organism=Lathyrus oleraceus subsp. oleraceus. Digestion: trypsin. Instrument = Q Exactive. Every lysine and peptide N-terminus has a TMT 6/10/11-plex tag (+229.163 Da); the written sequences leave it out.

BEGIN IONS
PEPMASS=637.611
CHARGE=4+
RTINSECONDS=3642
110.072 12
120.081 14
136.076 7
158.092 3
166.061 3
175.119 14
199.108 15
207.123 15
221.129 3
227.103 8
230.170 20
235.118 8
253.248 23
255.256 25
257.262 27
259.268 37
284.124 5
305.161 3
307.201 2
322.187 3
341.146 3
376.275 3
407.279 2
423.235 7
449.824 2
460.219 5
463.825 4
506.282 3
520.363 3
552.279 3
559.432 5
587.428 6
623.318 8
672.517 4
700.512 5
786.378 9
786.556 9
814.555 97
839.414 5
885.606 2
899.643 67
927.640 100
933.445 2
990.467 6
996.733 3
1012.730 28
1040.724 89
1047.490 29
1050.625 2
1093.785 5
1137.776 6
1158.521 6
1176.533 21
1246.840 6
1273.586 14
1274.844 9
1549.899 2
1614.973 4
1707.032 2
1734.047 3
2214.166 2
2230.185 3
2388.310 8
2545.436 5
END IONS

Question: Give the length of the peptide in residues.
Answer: The peptide is 18 residues long.

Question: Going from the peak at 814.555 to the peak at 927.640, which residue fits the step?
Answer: The observed gap, 113.085, agrees with the residue mass of leucine or isoleucine (L/I), 113.084.

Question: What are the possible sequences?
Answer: KLNLLPHPEGGFYAETFR, 99%

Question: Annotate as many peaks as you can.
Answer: H immonium = 110.07, F immonium = 120.08, Y immonium = 136.08, y(1)-NH3 = 158.09, y(1) = 175.12, internal PE-CO = 199.11, internal PH-CO = 207.12, internal PE = 227.10, cleaved tag = 230.17, internal PH = 235.12, internal PEG = 284.12, y(2)-NH3 = 305.16, y(2) = 322.19, internal PEGG = 341.15, y(3) = 423.24, y(4) = 552.28, a(1) = 559.43, b(1) = 587.43, y(5) = 623.32, a(2) = 672.52, b(2) = 700.51, y(6) = 786.38, a(3) = 786.56, b(3) = 814.56, a(4) = 899.64, b(4) = 927.64, y(7) = 933.45, y(8) = 990.47, a(5) = 1012.73, b(5) = 1040.72, y(9) = 1047.49, b(6) = 1137.78, y(10)-H2O = 1158.52, y(10) = 1176.53, a(7) = 1246.84, y(11) = 1273.59, b(7) = 1274.84, b(11) = 1614.97